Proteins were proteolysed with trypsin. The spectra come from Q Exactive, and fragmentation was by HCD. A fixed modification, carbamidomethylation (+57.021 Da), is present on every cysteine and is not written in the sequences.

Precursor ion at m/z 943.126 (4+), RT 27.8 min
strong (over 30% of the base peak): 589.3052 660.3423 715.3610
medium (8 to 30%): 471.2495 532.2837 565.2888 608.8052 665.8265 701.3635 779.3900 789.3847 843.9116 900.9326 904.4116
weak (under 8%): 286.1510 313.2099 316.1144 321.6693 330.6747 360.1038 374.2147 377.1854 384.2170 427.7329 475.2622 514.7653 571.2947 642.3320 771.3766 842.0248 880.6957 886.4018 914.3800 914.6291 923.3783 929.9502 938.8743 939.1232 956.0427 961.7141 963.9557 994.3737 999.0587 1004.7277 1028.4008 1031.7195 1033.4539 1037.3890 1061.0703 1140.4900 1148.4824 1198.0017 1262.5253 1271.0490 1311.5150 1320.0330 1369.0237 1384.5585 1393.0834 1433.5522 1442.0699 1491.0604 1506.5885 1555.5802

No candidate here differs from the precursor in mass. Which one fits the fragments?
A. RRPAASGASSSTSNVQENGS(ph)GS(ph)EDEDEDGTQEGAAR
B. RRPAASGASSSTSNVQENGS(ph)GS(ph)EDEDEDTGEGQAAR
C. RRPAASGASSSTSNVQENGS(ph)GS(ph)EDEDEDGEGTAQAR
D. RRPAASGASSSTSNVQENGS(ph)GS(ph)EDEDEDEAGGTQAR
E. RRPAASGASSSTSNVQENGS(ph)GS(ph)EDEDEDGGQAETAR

D

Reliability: near certain
Fragment assignments: 286.15 = y6-H2O^2, 313.21 = b2, 316.11 = internal DEA, 321.67 = y7-H2O^2, 330.67 = y7^2, 360.10 = internal DED, 374.21 = y3, 384.22 = b8^2, 427.73 = b9^2, 471.25 = b10^2, 475.26 = y4, 514.77 = b11^2, 532.28 = y5, 565.29 = b12^2, 571.29 = y6-H2O, 589.31 = y6, 608.81 = b13^2, 642.33 = y7-H2O, 660.34 = y7, 665.83 = b14^2, 715.36 = b15^2, 771.38 = y8-H2O, 779.39 = b16^2, 789.38 = y8, 843.91 = b17^2, 886.40 = y9-H2O, 900.93 = b18^2, 904.41 = y9, 938.87 = precursor-NH3^4, 939.12 = precursor-NH3^4 isotope, 963.96 = b20-H3PO4^2, 994.37 = b28^3, 1033.45 = y10, 1037.39 = b29^3, 1061.07 = b30^3, 1140.49 = b23-H3PO4^2, 1148.48 = y11, 1198.00 = b24-H3PO4^2, 1262.53 = b25-H3PO4^2, 1311.52 = b25^2, 1320.03 = b26-H3PO4^2, 1369.02 = b26^2, 1384.56 = b27-H3PO4^2, 1433.55 = b27^2, 1442.07 = b28-H3PO4^2, 1491.06 = b28^2, 1506.59 = b29-H3PO4^2, 1555.58 = b29^2